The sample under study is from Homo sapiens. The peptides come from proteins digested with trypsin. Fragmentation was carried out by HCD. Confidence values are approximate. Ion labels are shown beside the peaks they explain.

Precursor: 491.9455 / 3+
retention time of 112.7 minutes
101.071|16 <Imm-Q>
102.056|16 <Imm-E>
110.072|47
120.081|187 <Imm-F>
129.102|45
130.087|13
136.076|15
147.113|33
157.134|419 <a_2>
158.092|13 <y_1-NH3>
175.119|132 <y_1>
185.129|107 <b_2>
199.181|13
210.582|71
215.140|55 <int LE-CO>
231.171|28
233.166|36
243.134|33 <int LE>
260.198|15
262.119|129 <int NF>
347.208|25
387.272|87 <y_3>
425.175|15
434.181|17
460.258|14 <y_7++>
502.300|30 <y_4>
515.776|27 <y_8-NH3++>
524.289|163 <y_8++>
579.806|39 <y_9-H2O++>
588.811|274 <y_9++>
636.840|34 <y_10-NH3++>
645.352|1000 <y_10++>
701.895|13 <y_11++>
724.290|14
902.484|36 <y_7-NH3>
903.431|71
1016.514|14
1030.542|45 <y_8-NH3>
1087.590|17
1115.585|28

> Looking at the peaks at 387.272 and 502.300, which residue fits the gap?
Spacing 115.028 -> aspartate (D), residue mass 115.027.

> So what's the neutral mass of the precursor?
1472.815 Da; that is (m/z − 1.00728) times 3.

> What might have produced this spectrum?
AILEQNFRDLVR [confident]

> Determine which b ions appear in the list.
b2.

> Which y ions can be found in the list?
y1, y3, y4, y7, y8, y9, y10 and y11.